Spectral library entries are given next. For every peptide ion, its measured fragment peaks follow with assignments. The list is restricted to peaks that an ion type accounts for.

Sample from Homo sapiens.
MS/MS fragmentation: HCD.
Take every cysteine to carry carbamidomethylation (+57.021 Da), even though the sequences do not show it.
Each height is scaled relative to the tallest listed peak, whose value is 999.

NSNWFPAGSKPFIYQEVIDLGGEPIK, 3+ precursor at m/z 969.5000
120.0804,535 Imm-F
129.1021,688 y1-H2O
136.0753,478 Imm-Y
147.1120,133 y1
159.0914,545 Imm-W
174.0872,118 a2
185.0550,89 b2-NH3
185.1642,187 int VI-CO
202.0819,999 b2
213.1592,145 int VI
245.1286,107 int FP
313.1492,401 int PAGS
316.1246,214 b3
357.2486,422 y3
441.2438,348 int PAGSK
448.1943,94 int NWF
485.1742,80 b4-NH3
502.2066,460 b4
600.3358,139 y6
632.2450,126 b5-NH3
713.4184,155 y7
828.4446,374 y8
941.5262,371 y9
1129.6088,847 y21^2+
1169.6498,168 y11
1203.1401,367 y22^2+
1460.7688,313 y13
1817.9646,522 y16
Assignment confidence: almost certain

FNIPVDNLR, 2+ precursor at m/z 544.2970
120.0806,492 Imm-F
158.0918,13 y1-NH3
169.1329,44 int PV-CO
175.1185,76 y1
197.1279,19 int PV
230.0760,12 int DN
234.1228,57 a2
245.0913,220 b2-NH3
262.1178,915 b2
288.2021,20 y2
312.1537,18 int PVD
357.1990,104 y6^2+
375.2010,27 b3
385.2190,24 y3-NH3
402.2449,205 y3
413.7414,10 y7^2+
426.1966,16 int PVDN
500.2419,15 y4-NH3
517.2716,82 y4
539.2812,20 int PVDNL
616.3398,117 y5
695.3807,32 y6-H2O
696.3675,45 y6-NH3
713.3917,999 y6
826.4774,63 y7
Assignment confidence: almost certain

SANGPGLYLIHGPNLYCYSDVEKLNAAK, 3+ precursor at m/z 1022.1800
110.0714,640 Imm-H
129.1022,999 y1-H2O
130.0858,366 y1-NH3
131.0815,494 a2
136.0755,881 Imm-Y
147.1127,507 y1
159.0758,354 b2
201.1226,120 y2-NH3
218.1494,125 y2
330.1400,352 b4
391.1968,478 int NLY
403.2289,327 y4
516.3120,279 y5
580.2723,143 b7-NH3
644.4081,132 y6
699.3454,120 y12^2+
773.4530,129 y7
872.5162,124 y8
931.4662,265 y25^3+
971.4666,409 y17^2+
1016.4968,514 parent-NH3^3+
1039.9978,593 y18^2+
1074.5732,392 y10
1096.5465,140 y19^2+
1234.6239,620 y21^2+
1237.6422,279 y11
1368.1914,371 y24^2+
1387.6921,146 y25-H2O^2+
1397.6704,502 y12
1504.7888,304 b15
1505.8037,385 b15 isotope
Assignment confidence: almost certain

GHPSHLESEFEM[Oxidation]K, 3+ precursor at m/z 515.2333
110.0712,443 Imm-H
120.0806,267 Imm-F
129.1019,747 y1-H2O
130.0860,107 y1-NH3
147.1123,130 y1
157.0967,25 int PS-CO
167.0922,491 a2
185.0914,33 int PS
195.0871,999 b2
215.1384,25 int LE-CO
217.0813,19 int ES
223.1547,30 int HL-CO
225.0979,69 int SH
230.1491,122 y2-CH4SO
243.1324,29 int LE
251.1495,55 int HL
258.6180,62 b5^2+
276.1351,19 y2-H2O
277.0843,19 int EM[Oxidation]
277.1181,32 y2-NH3
294.1475,154 y2
304.1391,82 int HPS-H2O
315.1607,42 b6^2+
322.1492,88 int HPS
338.1813,22 int SHL
359.1924,21 y3-CH4SO
379.6805,37 b7^2+
405.1801,25 y3-H2O
423.1924,37 y3
435.2355,51 int PSHL
487.7149,27 b9^2+
498.2157,38 b5-H2O
506.2606,46 y4-CH4SO
551.2628,102 y9-CH4SO^2+
564.2772,62 int PSHLE
570.2546,44 y4
583.2612,75 y9^2+
594.7764,37 y10-CH4SO^2+
616.7648,20 b11-H2O^2+
626.7806,35 y10^2+
635.2994,22 y5-CH4SO
643.3050,126 y11-CH4SO^2+
651.3105,23 int PSHLES
675.3026,86 y11^2+
722.3320,98 y6-CH4SO
786.3295,77 y6
851.3751,100 y7-CH4SO
915.3705,71 y7
964.4595,88 y8-CH4SO
1028.4594,44 y8
Assignment confidence: almost certain

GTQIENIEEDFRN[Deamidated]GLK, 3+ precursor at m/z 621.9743
120.0805,241 Imm-F
129.1019,328 y1-H2O
130.0859,283 y1-NH3
131.0811,409 a2
141.0655,852 b2-H2O
147.1126,480 y1
159.0761,223 b2
200.1388,329 int NI-CO
212.1027,150 int TQ-H2O
214.1543,414 int QI-CO
215.1386,241 int IE-CO
216.0983,84 int EN-CO
225.1230,217 int IE-H2O
226.0815,370 int EN-H2O
228.1339,99 int NI
230.1130,128 int TQ
242.1501,85 int QI
243.1334,390 int IE
244.0921,545 int EN
260.1967,104 y2
269.1240,695 b3-H2O
287.1341,242 b3
317.2175,416 y3
357.1752,406 int IEN
368.2103,186 y6^2+
432.2421,97 y4
490.2439,144 y8^2+
545.7592,145 y9-H2O^2+
554.7681,109 y9^2+
555.2665,145 y9^2+ isotope
588.3443,155 y5
611.3047,158 y10^2+
616.2991,86 parent-NH3^3+
659.8135,111 y11-NH3^2+
668.3268,230 y11^2+
668.8312,263 y11^2+ isotope
718.3892,88 y6-NH3
723.8458,195 y12-H2O^2+
724.3438,222 y12-NH3^2+
732.8508,386 y12^2+
735.4138,701 y6
789.3906,258 y13^2+
844.9048,137 y14-NH3^2+
850.4409,371 y7
979.4810,513 y8
1090.5176,224 y9-H2O
1091.5017,135 y9-NH3
1108.5229,999 y9
1221.6143,212 y10
1335.6509,216 y11
Assignment confidence: almost certain

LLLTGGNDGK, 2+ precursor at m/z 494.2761
129.1022,53 y1-H2O
147.1128,25 y1
187.1438,64 int LT-CO
199.1803,948 a2
204.1343,120 y2
215.1391,85 int LT
227.1751,633 b2
301.1503,20 y3-H2O
319.1611,71 y3
324.6505,19 y7^2+
328.2227,18 int LLT
330.1422,18 int TGGN
340.2599,44 b3
344.1196,29 int GGND
372.1877,51 y8-H2O^2+
381.1938,32 y8^2+
428.7291,42 y9-H2O^2+
433.2055,40 y4
441.3075,19 b4
485.2699,23 parent-H2O^2+
490.2260,81 y5
529.2407,23 y6-H2O
530.2175,11 y6-NH3
547.2465,508 y6
630.2822,50 y7-H2O
631.2717,38 y7-NH3
648.2938,841 y7
743.3678,117 y8-H2O
761.3773,999 y8
874.4609,112 y9
Assignment confidence: almost certain